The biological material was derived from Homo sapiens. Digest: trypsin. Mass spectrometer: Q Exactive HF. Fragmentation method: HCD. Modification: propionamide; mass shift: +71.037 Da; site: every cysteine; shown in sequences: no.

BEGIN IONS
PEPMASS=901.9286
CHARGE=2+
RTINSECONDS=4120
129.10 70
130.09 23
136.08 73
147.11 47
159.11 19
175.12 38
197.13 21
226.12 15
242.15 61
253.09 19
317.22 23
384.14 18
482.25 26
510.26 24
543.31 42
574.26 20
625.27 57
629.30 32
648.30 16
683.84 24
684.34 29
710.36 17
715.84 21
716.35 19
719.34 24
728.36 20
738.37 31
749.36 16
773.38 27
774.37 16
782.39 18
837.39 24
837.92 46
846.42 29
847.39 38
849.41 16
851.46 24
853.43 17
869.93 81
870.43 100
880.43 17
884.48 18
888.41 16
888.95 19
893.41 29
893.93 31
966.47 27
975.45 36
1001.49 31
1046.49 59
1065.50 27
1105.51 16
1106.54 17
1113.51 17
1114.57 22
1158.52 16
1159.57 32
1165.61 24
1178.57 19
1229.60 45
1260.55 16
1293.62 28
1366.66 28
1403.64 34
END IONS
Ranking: {"AAVMHDILDM(+15.99)M(+15.99)PEGIK": "99%"}
Calculated monoisotopic mass: 1801.8413 Da
Explained intensity: 51%
Bond coverage: 11 of 15
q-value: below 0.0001
Source protein: Pre-mRNA-processing-splicing factor 8 (PRPF8, Q6P2Q9)
Protein's organism: Homo sapiens
Precursor neutral mass: 1801.843 Da
Residues whose order the peaks leave open: A1-V3, P12-E13, G14-I15
Ion assignments: 129.10 -> y1-H2O+ | 130.09 -> y1-NH3+ | 147.11 -> y1+ | 242.15 -> b3+ | 317.22 -> y3+ | 384.14 -> MHD internal | 482.25 -> a5+ | 510.26 -> b5+ | 543.31 -> y5+ | 625.27 -> b6+ | 683.84 -> y12-CH4SO++ | 684.34 -> y12-CH4SO++ iso1 | 710.36 -> a7+ | 715.84 -> y12++ | 738.37 -> b7+ | 773.38 -> y7-CH4SO+ | 837.39 -> y7+ | 851.46 -> b8+ | 869.93 -> parent-CH4SO++ | 870.43 -> parent-CH4SO++ iso1 | 888.41 -> y8-CH4SO+ | 893.41 -> parent-NH3++ | 966.47 -> b9+ | 1065.50 -> y9+ | 1113.51 -> b10+ | 1178.57 -> y10+ | 1260.55 -> b11+ | 1293.62 -> y11+ | 1366.66 -> y12-CH4SO+